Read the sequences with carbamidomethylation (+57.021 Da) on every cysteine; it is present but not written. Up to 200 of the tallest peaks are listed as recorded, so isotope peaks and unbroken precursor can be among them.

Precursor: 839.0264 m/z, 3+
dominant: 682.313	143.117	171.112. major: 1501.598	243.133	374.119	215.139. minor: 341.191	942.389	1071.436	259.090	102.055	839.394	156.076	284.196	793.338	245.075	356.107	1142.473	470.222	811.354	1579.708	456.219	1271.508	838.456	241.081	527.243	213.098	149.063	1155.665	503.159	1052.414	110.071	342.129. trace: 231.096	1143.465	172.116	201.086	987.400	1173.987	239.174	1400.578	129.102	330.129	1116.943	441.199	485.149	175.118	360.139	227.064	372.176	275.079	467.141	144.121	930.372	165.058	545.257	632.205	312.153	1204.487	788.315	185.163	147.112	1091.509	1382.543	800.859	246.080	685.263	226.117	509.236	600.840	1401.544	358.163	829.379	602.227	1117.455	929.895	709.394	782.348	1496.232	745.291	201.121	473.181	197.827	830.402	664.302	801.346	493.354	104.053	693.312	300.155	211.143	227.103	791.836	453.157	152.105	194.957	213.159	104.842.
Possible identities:
1. AVLEEDEEVTEEAEMEPEDKGH, 0.99
Mods: none; Chemical formula: C103H159N25O46S; Calculated monoisotopic mass: 2514.0592 Da; Explained intensity: 78%; Cleavages seen: 14 of 21; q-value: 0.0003; Protein's organism: Homo sapiens; Stretches of unproven order: A1-V2, D6-V9, T10-E11, P17-E18
Fragment assignments:
y(6) 682.313
a(2) 143.117
b(2) 171.112
y(13) 1501.598
int(LE) 243.133
int(EED) 374.119
int(LE-CO) 215.139
y(3) 341.191
y(8) 942.389
y(9) 1071.436
int(EE) 259.090
Imm-E 102.055
y(1) 156.076
b(3) 284.196
y(7)-H2O 793.338
int(ED) 245.075
int(EED-H2O) 356.107
y(10) 1142.473
int(PEDK) 470.222
y(7) 811.354
y(4) 456.219
y(11) 1271.508
int(EE-H2O) 241.081
int(PEDKG) 527.243
y(2) 213.098
int(EEDE) 503.159
Imm-H 110.071
int(PED) 342.129
int(TE) 231.096
b(2) 13C 172.116
int(EA) 201.086
y(17) 2+ 987.400
int(EEA) 330.129
int(TEE) 360.139
int(ED-H2O) 227.064
int(LEE) 372.176
a(2) 13C 144.121
int(VL-CO) 185.163
y(12)-H2O 1382.543
int(ED) 13C 246.080
int(VT) 201.121
y(6)-H2O 664.302
Imm-M 104.053
int(EP) 227.103
y(14)-H2O 2+ 791.836
int(VL) 213.159

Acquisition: Sample: Homo sapiens. Digested with trypsin. The data come from Q Exactive. Fragment peaks have been charge-reduced to 1+ wherever their charge could be determined.